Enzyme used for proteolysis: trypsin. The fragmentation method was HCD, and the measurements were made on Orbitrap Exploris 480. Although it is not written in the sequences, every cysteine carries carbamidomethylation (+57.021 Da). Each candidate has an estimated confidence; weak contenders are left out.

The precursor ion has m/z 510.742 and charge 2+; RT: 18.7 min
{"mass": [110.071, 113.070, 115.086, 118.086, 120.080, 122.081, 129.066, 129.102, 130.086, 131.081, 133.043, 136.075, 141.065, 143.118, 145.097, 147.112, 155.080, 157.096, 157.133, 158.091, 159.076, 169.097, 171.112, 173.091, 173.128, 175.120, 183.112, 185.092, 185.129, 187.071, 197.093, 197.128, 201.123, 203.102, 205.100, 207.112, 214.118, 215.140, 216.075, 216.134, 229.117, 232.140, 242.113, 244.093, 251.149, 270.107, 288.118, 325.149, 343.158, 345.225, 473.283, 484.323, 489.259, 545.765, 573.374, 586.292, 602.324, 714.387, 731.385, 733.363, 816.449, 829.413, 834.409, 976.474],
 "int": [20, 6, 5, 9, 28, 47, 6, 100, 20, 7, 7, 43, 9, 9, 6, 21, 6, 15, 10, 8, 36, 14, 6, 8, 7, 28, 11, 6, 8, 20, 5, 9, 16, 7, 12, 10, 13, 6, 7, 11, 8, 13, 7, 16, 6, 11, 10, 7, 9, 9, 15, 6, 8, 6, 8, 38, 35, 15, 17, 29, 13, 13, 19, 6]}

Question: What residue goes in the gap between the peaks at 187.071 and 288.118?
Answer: The spacing comes out at 101.047. That corresponds to threonine (T), residue mass 101.048.

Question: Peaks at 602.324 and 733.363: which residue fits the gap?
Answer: Difference 131.039, in line with methionine (M) (residue mass 131.040).

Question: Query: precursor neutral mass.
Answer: Neutral mass: 1019.469 Da; formula: (m/z − 1.00728) × 2.

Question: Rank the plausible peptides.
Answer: DATMEQLGR - 0.99

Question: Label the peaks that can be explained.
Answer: [(175.120, "y1+ +R"), (232.140, "y2+ +G"), (345.225, "y3+ +L"), (473.283, "y4+ +Q"), (602.324, "y5+ +E"), (733.363, "y6+ +M"), (834.409, "y7+ +T"), (187.071, "b2+ +DA"), (288.118, "b3+ +T"), (158.091, "y1-NH3+"), (270.107, "b3-H2O+"), (159.076, "a2+")]
Looks chimeric with: VNEVNFDKPENAR, charge 3, m/z 511.26; its peaks: b2+ 214.118, b3+ 343.158, y5+ 586.292, y6+ 714.387, y7+ 829.413